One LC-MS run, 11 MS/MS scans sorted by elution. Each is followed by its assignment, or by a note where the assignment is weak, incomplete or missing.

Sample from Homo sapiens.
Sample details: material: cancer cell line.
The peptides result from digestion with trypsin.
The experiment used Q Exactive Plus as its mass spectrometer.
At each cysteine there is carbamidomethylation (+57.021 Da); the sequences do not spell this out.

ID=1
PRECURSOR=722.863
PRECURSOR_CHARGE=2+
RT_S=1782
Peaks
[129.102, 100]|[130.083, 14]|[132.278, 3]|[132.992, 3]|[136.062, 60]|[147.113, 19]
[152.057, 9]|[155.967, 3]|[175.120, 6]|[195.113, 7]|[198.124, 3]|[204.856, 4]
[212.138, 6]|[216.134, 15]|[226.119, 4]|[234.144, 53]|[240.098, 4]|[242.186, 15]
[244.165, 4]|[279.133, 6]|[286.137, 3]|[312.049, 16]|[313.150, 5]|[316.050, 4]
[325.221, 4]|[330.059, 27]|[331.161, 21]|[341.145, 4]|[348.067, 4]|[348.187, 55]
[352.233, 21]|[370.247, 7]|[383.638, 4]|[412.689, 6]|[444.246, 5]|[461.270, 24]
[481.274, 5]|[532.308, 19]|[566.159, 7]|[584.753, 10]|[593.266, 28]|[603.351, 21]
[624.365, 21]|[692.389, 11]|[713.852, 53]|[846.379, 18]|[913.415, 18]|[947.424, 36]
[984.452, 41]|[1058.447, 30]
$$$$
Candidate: KLQQTY(ph)AALNSK
Match confidence: near certain, 99%
Modifications: phosphorylation on Y6; Calculated mass: 1443.7123 Da; Intensity explained: 70%; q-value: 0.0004
Fragment ions: {"y1-18": 129.10, "y1": 147.11, "y2-18": 216.13, "y2": 234.14, "b2": 242.19, "y3-17": 331.16, "y3": 348.19, "b3-18": 352.23, "b3": 370.25, "b6-18(2+)": 412.69, "y4-17": 444.25, "y4": 461.27, "b4-17": 481.27, "y5": 532.31, "y10-18(2+)": 593.27, "y6": 603.35, "precursor-18(2+)": 713.85, "y7": 846.38, "b7": 913.42, "y8": 947.42, "b8": 984.45, "y9-17": 1058.45}

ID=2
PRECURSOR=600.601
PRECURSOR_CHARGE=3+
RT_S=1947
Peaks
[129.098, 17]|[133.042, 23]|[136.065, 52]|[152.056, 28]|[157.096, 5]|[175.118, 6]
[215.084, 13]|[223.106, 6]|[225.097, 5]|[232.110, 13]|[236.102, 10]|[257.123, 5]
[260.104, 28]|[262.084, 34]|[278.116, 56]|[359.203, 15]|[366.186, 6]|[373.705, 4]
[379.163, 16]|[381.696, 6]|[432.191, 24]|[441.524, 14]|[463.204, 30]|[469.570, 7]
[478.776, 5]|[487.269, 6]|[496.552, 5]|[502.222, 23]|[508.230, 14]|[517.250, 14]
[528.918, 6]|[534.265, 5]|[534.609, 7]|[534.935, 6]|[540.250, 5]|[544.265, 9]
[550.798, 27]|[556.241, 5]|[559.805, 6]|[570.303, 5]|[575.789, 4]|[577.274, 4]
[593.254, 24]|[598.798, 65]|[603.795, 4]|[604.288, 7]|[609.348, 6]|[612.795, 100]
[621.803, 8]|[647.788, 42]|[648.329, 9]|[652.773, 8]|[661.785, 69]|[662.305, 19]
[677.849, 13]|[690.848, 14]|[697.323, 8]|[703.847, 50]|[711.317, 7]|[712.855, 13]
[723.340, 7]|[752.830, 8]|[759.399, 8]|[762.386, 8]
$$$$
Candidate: AGQHS(ph)PLREEHVTCV
Match confidence: very likely, 90%
Modifications: phosphorylation on S5; Calculated mass: 1798.7822 Da; Intensity explained: 37%; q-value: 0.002
Fragment ions: {"imm(C(cam))": 133.04, "b3": 257.12, "y2-18": 260.10, "y2": 278.12, "y3": 379.16, "b5-98": 463.20, "b10-98(2+)": 544.27, "b10(2+)": 593.25, "b11-98(2+)": 612.80, "b11-18(2+)": 652.77, "b11(2+)": 661.79, "b12(2+)": 711.32, "b13-98(2+)": 712.86, "b13-18(2+)": 752.83, "internal PLREEH": 762.39}

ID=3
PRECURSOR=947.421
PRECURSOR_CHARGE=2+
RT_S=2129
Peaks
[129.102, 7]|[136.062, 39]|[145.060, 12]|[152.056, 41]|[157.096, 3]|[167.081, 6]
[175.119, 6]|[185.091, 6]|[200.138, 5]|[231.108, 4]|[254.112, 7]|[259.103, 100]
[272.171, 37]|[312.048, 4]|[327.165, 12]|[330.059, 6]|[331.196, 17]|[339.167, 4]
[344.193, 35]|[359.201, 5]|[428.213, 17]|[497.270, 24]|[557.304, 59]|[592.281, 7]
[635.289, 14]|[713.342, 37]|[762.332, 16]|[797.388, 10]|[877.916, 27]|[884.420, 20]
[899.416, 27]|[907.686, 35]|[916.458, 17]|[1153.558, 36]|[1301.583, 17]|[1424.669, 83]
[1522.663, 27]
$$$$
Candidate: SGNIPSSPTASGGGS(ph)PTSPR
Match confidence: likely, 80%
Other contenders: SGNIPSSPTAS(ph)GGGSPTSPR [long shot, 5%]
Fragment ions for the first candidate: {"b2": 145.06, "internal PS-28": 157.10, "internal PS-18": 167.08, "y1": 175.12, "internal PS": 185.09, "a3": 231.11, "b3": 259.10, "y2": 272.17, "y3": 359.20, "y5": 557.30, "y9-98": 797.39, "y10-98": 884.42, "y13-98": 1153.56, "y16-98": 1424.67, "y16": 1522.66}

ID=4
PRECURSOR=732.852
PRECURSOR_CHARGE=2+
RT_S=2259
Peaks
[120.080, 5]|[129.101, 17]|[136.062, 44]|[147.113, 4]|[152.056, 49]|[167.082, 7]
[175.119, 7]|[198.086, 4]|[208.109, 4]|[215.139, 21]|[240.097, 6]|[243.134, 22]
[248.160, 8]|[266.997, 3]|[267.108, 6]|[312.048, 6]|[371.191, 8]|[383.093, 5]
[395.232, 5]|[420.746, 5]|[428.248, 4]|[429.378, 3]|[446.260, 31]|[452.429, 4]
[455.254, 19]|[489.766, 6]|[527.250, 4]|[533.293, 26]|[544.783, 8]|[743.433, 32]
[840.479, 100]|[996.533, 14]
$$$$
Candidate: IEQSS(ph)PPLSPTTK
Match confidence: very likely, 95%
Modifications: phosphorylation on S5; Calculated mass: 1463.6909 Da; Intensity explained: 65%
Fragment ions: {"y1-18": 129.10, "y1": 147.11, "a2": 215.14, "b2": 243.13, "y2": 248.16, "b3": 371.19, "internal PPLS": 395.23, "y8(2+)": 420.75, "y4-18": 428.25, "y4": 446.26, "y9-98(2+)": 455.25, "b5-98": 527.25, "y5": 533.29, "y7": 743.43, "y8": 840.48, "y10-98": 996.53}

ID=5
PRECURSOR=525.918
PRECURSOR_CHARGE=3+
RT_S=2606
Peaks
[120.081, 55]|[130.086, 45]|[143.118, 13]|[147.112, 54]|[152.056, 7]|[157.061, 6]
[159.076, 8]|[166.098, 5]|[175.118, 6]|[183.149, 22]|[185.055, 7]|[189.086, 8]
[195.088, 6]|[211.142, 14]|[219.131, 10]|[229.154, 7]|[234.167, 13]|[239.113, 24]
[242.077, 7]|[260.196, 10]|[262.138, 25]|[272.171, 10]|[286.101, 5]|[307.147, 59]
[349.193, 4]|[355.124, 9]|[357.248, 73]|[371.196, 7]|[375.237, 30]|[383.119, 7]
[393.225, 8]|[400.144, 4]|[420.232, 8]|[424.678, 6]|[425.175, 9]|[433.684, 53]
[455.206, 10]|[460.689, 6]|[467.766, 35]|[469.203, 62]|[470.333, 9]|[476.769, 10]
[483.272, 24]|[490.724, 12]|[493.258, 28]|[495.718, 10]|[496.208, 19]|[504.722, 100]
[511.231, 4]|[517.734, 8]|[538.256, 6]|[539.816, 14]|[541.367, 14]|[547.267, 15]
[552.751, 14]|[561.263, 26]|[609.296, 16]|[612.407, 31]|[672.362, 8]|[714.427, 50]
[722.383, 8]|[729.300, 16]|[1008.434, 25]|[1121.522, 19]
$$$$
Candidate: S(ph)DTNLSEHAAIPLK
Match confidence: very likely, 95%
Modifications: phosphorylation on S1; Calculated mass: 1574.7342 Da; Intensity explained: 56%
Fragment ions: {"y1-17": 130.09, "y1": 147.11, "internal IP-28": 183.15, "b2-98": 185.06, "internal IP": 211.14, "y2": 260.20, "b3-98": 286.10, "y3": 357.25, "y7(2+)": 375.24, "internal HAAI": 393.23, "b4-98": 400.14, "internal SEHA": 425.18, "b8-98(2+)": 433.68, "b9-98(2+)": 469.20, "y4": 470.33, "y9(2+)": 483.27, "precursor-98(3+)": 493.26, "b10-98(2+)": 504.72, "y10(2+)": 539.82, "y5": 541.37, "b11-98(2+)": 561.26, "y6": 612.41, "b7-98": 729.30, "b10-98": 1008.43, "b11-98": 1121.52}

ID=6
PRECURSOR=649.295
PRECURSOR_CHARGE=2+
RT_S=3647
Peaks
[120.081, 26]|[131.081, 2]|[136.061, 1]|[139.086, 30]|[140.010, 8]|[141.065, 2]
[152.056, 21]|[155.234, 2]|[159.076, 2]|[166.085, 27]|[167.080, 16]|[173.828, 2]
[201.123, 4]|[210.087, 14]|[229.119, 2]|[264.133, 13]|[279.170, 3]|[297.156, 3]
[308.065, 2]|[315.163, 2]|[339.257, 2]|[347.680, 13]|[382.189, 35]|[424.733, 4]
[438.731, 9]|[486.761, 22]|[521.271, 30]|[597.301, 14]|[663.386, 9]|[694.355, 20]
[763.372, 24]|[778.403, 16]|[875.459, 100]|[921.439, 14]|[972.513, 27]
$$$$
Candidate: ASS(ph)PPDRIDIF
Match confidence: near certain, 98%
Modifications: phosphorylation on S3; Calculated mass: 1296.5751 Da; Intensity explained: 62%; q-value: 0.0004
Fragment ions: {"imm(F)": 120.08, "a2": 131.08, "b2-18": 141.07, "b2": 159.08, "y1": 166.09, "internal ID-28": 201.12, "internal ID": 229.12, "y2": 279.17, "b3-18": 308.07, "y8(2+)": 486.76, "y9-98(2+)": 521.27, "internal PDRID": 597.30, "y5": 663.39, "internal PPDRID": 694.36, "y6": 778.40, "y7": 875.46, "b9-98": 921.44, "y8": 972.51}

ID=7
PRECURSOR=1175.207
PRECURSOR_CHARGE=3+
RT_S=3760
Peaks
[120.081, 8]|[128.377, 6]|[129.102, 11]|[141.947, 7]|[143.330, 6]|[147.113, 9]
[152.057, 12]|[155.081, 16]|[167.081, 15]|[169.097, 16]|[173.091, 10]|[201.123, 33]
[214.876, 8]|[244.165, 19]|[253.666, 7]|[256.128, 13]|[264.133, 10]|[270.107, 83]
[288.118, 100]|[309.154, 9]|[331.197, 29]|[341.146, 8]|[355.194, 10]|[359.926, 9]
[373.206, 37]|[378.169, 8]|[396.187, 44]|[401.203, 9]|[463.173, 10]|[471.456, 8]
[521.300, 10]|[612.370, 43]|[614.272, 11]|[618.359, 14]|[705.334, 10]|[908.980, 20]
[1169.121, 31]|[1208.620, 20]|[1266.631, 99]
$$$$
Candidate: ATDIPASAS(ph)PPPVAGVPFFKQS(ph)PGHQS(ph)PLASPK
Match confidence: likely, 65%
Other contenders: ATDIPAS(ph)ASPPPVAGVPFFKQS(ph)PGHQS(ph)PLASPK [long shot, 20%]
Fragment ions for the first candidate: {"imm(F)": 120.08, "y1-18": 129.10, "y1": 147.11, "b2-18": 155.08, "internal PA": 169.10, "b2": 173.09, "y2": 244.17, "internal PAS": 256.13, "b3-18": 270.11, "b3": 288.12, "y3": 331.20, "a4": 373.21, "b4": 401.20, "y6": 612.37, "y24-98(2+)": 1266.63}

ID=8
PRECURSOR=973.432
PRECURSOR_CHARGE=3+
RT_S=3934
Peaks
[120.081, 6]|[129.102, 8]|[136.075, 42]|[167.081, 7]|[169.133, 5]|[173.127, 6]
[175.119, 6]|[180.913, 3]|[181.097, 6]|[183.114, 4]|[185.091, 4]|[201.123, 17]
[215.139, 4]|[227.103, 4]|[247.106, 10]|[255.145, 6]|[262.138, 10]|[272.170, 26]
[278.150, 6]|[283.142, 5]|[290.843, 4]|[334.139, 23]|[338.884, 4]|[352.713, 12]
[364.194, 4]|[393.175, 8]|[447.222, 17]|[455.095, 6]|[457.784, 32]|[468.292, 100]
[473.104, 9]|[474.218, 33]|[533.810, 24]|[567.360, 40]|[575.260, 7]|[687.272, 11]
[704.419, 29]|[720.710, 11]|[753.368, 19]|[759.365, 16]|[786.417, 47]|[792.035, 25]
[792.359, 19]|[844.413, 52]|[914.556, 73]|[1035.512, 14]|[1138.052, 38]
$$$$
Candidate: ISYT(ph)PPES(ph)PVPSYASST(ph)PLHVPVPR
Match confidence: long shot, 30%
Other contenders: ISYT(ph)PPES(ph)PVPSYAS(ph)STPLHVPVPR [long shot, 25%]; ISYT(ph)PPES(ph)PVPSY(ph)ASSTPLHVPVPR [long shot, 15%]; ISYT(ph)PPES(ph)PVPSYASS(ph)TPLHVPVPR [long shot, 15%]
Fragment ions for the first candidate: {"imm(Y)": 136.08, "internal PS-18": 167.08, "a2": 173.13, "y1": 175.12, "b2-18": 183.11, "internal PS": 185.09, "b2": 201.12, "internal PE": 227.10, "y2-17": 255.15, "y2": 272.17, "y6(2+)": 352.71, "b4-98": 447.22, "y8(2+)": 457.78, "y4": 468.29, "y5": 567.36, "internal PPES(ph)PV": 687.27, "y6": 704.42, "y15(2+)": 844.41, "y8": 914.56}

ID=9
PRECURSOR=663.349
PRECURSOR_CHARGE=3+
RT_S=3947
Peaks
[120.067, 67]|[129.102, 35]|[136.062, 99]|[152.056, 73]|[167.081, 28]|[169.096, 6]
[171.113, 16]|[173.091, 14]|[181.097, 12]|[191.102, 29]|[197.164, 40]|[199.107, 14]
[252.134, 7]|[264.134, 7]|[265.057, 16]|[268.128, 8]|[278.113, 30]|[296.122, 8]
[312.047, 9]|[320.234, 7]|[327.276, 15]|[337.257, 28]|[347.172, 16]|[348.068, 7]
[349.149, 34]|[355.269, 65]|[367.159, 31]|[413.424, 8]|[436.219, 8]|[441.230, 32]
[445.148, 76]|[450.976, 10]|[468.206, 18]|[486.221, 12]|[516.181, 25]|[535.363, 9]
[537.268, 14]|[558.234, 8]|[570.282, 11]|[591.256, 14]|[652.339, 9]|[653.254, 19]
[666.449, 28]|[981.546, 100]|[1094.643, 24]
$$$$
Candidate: KIIPTLEEGLQLPS(ph)PTAT
Match confidence: very likely, 85%
Modifications: phosphorylation on S14; Calculated mass: 1987.0279 Da; Intensity explained: 37%; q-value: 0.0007
Fragment ions: {"y1": 120.07, "y2-18": 173.09, "y2": 191.10, "a3": 327.28, "b3-18": 337.26, "b3": 355.27, "internal PTLE": 441.23, "b5-18": 535.36, "y6": 653.25, "b6": 666.45, "b9": 981.55, "b10": 1094.64}

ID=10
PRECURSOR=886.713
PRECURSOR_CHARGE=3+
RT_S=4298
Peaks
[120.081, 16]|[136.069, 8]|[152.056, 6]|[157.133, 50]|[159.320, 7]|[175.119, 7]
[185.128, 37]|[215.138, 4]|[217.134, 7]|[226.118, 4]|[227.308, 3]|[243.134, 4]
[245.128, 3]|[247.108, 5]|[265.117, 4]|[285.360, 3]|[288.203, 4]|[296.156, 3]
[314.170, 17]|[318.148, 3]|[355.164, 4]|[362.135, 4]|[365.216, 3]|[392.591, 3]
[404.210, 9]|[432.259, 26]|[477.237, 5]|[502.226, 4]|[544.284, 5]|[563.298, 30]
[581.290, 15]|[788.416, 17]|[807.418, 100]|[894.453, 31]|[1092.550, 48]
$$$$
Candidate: ALEYS(ph)N(deam)GIFDCQSPTSPFMGSLR
Match confidence: likely, 75%
Other contenders: ALEYSNGIFDCQS(ph)PTSPFMGSLR selected as M+1 [long shot, 5%]
Fragment ions for the first candidate: {"imm(F)": 120.08, "a2": 157.13, "y1": 175.12, "b2": 185.13, "internal LE-28": 215.14, "internal PF-28": 217.13, "internal LE": 243.13, "internal PF": 245.13, "y2": 288.20, "b3-18": 296.16, "b3": 314.17, "y7(2+)": 404.21, "y4": 432.26, "b4": 477.24, "y5": 563.30, "y11-18(2+)": 581.29, "y7": 807.42, "y8": 894.45, "y10": 1092.55}

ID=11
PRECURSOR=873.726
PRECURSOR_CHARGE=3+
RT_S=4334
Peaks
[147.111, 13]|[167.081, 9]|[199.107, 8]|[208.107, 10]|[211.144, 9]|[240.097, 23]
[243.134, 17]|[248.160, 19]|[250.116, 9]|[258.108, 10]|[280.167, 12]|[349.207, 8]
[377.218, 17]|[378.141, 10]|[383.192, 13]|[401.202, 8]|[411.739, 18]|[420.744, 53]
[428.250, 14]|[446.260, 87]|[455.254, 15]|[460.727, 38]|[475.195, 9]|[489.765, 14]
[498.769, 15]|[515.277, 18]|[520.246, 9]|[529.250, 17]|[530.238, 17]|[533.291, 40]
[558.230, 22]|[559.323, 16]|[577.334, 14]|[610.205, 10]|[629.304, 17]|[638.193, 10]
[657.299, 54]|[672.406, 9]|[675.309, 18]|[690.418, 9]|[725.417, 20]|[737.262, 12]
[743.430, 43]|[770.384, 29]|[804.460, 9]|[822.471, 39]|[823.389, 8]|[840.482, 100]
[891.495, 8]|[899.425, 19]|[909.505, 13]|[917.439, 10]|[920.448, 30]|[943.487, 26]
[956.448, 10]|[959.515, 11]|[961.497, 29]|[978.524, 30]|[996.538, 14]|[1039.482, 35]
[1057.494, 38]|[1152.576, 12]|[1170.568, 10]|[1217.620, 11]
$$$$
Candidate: TPS(ph)PLVLEGT(ph)IEQSS(ph)PPLSPTTK
Match confidence: long shot, 35%
Other contenders: TPS(ph)PLVLEGT(ph)IEQSSPPLS(ph)PTTK [long shot, 25%]; T(ph)PS(ph)PLVLEGTIEQSS(ph)PPLSPTTK [long shot, 20%]; T(ph)PS(ph)PLVLEGTIEQSSPPLS(ph)PTTK [long shot, 10%]
Fragment ions for the first candidate: {"y1": 147.11, "b2": 199.11, "internal PL": 211.14, "internal EQ-18": 240.10, "internal LE": 243.13, "y2": 248.16, "internal EQ": 258.11, "y3": 349.21, "internal S(ph)PL": 378.14, "y8-18(2+)": 411.74, "y8(2+)": 420.74, "y4-18": 428.25, "y4": 446.26, "y9-98(2+)": 455.25, "internal PS(ph)PL": 475.20, "y10-98(2+)": 498.77, "y5-18": 515.28, "y5": 533.29, "b5-18": 558.23, "b6-98": 577.33, "b6-18": 657.30, "b6": 675.31, "b7-98": 690.42, "y7-18": 725.42, "y7": 743.43, "b7-18": 770.38, "y8-18": 822.47, "y8": 840.48, "b8-18": 899.43, "y9-98": 909.51, "b8": 917.44, "b9-18": 956.45, "y10-98": 996.54, "b10-98": 1057.49, "b11-98": 1170.57}